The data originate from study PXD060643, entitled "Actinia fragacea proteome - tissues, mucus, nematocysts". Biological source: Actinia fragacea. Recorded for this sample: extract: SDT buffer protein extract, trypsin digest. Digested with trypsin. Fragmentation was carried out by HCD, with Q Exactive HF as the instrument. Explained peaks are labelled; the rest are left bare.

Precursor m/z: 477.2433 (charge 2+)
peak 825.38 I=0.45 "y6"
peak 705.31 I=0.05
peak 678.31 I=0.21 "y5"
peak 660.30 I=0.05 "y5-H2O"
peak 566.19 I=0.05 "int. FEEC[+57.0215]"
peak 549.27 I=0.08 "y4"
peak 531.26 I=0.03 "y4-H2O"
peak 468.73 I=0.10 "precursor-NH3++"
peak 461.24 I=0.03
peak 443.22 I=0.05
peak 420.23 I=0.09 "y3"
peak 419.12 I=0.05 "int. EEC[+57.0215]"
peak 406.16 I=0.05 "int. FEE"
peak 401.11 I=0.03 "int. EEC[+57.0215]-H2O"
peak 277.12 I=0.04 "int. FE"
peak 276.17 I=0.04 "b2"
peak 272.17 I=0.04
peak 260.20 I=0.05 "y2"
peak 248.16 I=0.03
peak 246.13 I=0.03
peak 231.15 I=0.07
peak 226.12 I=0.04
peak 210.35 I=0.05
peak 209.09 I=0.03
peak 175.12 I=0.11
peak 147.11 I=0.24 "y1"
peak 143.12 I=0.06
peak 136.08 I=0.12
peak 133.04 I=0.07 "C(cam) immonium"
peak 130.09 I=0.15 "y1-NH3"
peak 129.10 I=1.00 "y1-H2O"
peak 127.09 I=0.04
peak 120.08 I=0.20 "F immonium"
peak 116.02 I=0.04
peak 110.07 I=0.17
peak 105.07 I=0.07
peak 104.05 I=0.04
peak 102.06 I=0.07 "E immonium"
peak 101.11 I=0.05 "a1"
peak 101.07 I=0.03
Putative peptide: KFEEC[+57.0215]LK (firm)
Mods: carbamidomethylation on C5; Explained intensity: 74%; Residues whose order the peaks leave open: none